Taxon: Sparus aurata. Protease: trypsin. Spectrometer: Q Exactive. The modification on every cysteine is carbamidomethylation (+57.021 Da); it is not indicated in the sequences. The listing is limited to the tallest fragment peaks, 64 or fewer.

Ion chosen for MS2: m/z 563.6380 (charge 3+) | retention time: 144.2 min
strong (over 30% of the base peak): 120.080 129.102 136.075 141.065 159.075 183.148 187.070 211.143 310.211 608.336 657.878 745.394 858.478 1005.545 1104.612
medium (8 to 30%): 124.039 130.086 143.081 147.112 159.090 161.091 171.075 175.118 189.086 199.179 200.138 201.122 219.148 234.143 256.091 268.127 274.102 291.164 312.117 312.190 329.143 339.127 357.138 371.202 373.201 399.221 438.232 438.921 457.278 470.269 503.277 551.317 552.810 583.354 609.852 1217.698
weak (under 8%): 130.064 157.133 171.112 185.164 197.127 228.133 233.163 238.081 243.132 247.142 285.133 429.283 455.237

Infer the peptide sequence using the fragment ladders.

Precursor neutral mass is 1687.892 Da (m/z 563.6380, charge state 3+).

The y ions, taken from the C-terminus, build up from water plus a proton (19.018):
y1 147.112: +128.094 = K
y2 234.143: +87.031 = S
y3 291.164: +57.021 = G
y4 438.232: +147.068 = F
y5 551.317: +113.085 = L/I
y6 608.336: +57.019 = G
y7 745.394: +137.058 = H
y8 858.478: +113.084 = L/I
y9 1005.545: +147.067 = F
y10 1104.612: +99.067 = V
y11 1217.698: +113.086 = L/I
Step from the final y ion to the whole peptide (MH+): 471.20 = an unresolved gap

The b series is read from the N-terminus and starts from a proton (1.007):
b(n) 187.070: +186.063 = a gap consistent with W, or A + D, or E + G
b(n) 274.102: +87.032 = S

Given the precursor mass, the b ion at 274.102 and the y ion at 1217.698 break bonds that are 198.11 apart: a gap consistent with P + T

These steps get as far as <gap 186.063>S<gap 198.11>LVFLHGLFGSK, leaving the gaps open. L = Leu or Ile.

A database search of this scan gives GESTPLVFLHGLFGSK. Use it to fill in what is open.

186.063 = GE (calculated 186.064)
198.11 = TP (calculated 198.100)
Calculated mass 1687.893 Da; observed 1687.892 Da.

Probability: 0.99
Fragment matches: 120.080 [imm. F], 129.102 [y1-H2O], 130.086 [y1-NH3], 147.112 [y1], 159.075 [a2], 161.091 [int. ST-CO], 171.075 [int. ST-H2O], 171.112 [int. GL], 183.148 [int. PL-CO], 187.070 [b2], 189.086 [int. ST], 211.143 [int. PL], 219.148 [int. VF-CO], 234.143 [y2], 247.142 [int. VF], 256.091 [b3-H2O], 274.102 [b3], 291.164 [y3], 310.211 [int. PLV], 312.190 [int. TPL], 357.138 [b4-H2O], 373.201 [y7++], 399.221 [int. STPL], 438.232 [y4], 455.237 [int. FLHG], 457.278 [int. PLVF], 503.277 [y9++], 551.317 [y5], 552.810 [y10++], 608.336 [y6], 657.878 [y12++], 745.394 [y7], 858.478 [y8], 1005.545 [y9], 1104.612 [y10], 1217.698 [y11]